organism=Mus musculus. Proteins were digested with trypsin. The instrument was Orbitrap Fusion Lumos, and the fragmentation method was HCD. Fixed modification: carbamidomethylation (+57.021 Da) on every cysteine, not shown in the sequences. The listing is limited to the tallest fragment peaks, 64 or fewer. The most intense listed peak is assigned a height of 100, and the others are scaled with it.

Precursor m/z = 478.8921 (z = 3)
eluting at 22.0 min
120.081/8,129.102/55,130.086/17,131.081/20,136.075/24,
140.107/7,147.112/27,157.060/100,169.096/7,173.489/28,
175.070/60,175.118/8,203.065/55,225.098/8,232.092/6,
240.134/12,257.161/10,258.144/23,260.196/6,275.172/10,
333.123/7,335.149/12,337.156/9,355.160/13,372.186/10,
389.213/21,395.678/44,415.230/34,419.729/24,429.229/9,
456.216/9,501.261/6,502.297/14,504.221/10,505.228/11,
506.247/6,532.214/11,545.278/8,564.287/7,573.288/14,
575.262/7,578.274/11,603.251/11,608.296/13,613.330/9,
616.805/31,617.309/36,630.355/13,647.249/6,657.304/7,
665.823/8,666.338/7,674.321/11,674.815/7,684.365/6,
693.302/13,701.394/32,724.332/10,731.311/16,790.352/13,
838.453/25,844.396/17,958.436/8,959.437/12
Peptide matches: {"SDSGSYHAQINQK": "very high, 99%"}
Molecular formula: C59H91N19O23; Calculated monoisotopic mass: 1433.6535 Da; Matched intensity: 51%; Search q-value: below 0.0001; Source protein: T-lymphocyte surface antigen Ly-9 (Ly9, Q01965); Position in protein: 124-136; Observed mass: 1433.654 Da
Peak labels:
y(1): 147.112
y(2): 275.172
y(3): 389.213
y(4): 502.297
y(5): 630.355
y(6): 701.394
y(7): 838.453
y(7)^2: 419.729
y(8)^2: 501.261
y(10)^2: 573.288
y(11)^2: 616.805
y(12)^2: 674.321
b(2): 203.065
y(1)-18: 129.102
y(1)-17: 130.086
y(2)-18: 257.161
y(2)-17: 258.144
y(3)-17: 372.186
y(5)-17: 613.330
y(6)-17: 684.365
y(10)-18^2: 564.287
y(11)-17^2: 608.296
a(2): 175.070
internal SGS: 232.092
Y immonium: 136.075
y(11)^2 iso1: 617.309